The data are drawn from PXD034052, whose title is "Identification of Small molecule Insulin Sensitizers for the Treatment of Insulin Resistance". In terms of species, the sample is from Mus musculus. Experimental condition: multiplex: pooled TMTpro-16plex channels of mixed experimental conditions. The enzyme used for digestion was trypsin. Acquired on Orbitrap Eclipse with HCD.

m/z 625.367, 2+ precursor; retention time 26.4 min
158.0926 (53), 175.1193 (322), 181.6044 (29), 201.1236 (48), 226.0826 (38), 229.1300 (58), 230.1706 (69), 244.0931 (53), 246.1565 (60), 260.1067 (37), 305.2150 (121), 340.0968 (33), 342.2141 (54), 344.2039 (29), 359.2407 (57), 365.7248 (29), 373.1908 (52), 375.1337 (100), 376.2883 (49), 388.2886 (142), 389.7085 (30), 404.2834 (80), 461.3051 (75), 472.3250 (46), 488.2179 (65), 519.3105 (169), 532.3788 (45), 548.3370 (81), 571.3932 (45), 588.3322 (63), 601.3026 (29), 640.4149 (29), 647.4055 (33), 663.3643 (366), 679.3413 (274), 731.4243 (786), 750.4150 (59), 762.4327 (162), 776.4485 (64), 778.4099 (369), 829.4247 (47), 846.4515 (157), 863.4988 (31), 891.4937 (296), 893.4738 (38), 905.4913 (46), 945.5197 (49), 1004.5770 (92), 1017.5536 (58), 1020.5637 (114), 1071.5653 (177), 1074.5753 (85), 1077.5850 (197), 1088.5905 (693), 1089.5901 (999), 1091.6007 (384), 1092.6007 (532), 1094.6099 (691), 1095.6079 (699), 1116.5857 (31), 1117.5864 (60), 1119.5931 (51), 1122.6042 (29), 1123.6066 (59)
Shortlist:
#1 [+304.2071]-VDC[+57.0215]VLLAR, probability 0.99
Mods: a TMTpro tag on the N-terminus and carbamidomethylation on C3
Molecular formula: C48[13C]7H97N13[15N]2O15S
Monoisotopic mass: 1248.7185 Da
Matched intensity: 35%
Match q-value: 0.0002
Protein's organism: Mus musculus
Specificity: one end was not made by the enzyme
Order taken from the database: none
Interpreted peaks:
158.0926 53 y1-NH3
175.1193 322 y1
181.6044 29 unknown
201.1236 48 unknown
226.0826 38 unknown
229.1300 58 y2-NH3
230.1706 69 unknown
244.0931 53 unknown
246.1565 60 y2
260.1067 37 unknown
305.2150 121 whole tag
340.0968 33 unknown
342.2141 54 y3-NH3
344.2039 29 unknown
359.2407 57 y3
365.7248 29 unknown
373.1908 52 internal C[+57.0215]VL
375.1337 100 internal DC[+57.0215]V
376.2883 49 a1
388.2886 142 unknown
389.7085 30 unknown
404.2834 80 b1
461.3051 75 unknown
472.3250 46 y4
488.2179 65 internal DC[+57.0215]VL
519.3105 169 b2
532.3788 45 unknown
548.3370 81 unknown
571.3932 45 y5
588.3322 63 unknown
601.3026 29 unknown
640.4149 29 unknown
647.4055 33 unknown
663.3643 366 unknown
679.3413 274 b3
731.4243 786 y6
750.4150 59 a4
762.4327 162 unknown
776.4485 64 unknown
778.4099 369 b4
829.4247 47 y7-NH3
846.4515 157 y7
863.4988 31 a5
891.4937 296 b5
893.4738 38 unknown
905.4913 46 unknown
945.5197 49 unknown
1004.5770 92 b6
1017.5536 58 unknown
1020.5637 114 unknown
1071.5653 177 unknown
1074.5753 85 unknown
1077.5850 197 unknown
1088.5905 693 unknown
1089.5901 999 unknown
1091.6007 384 unknown
1092.6007 532 unknown
1094.6099 691 unknown
1095.6079 699 unknown
1116.5857 31 unknown
1117.5864 60 unknown
1119.5931 51 unknown
1122.6042 29 unknown
1123.6066 59 unknown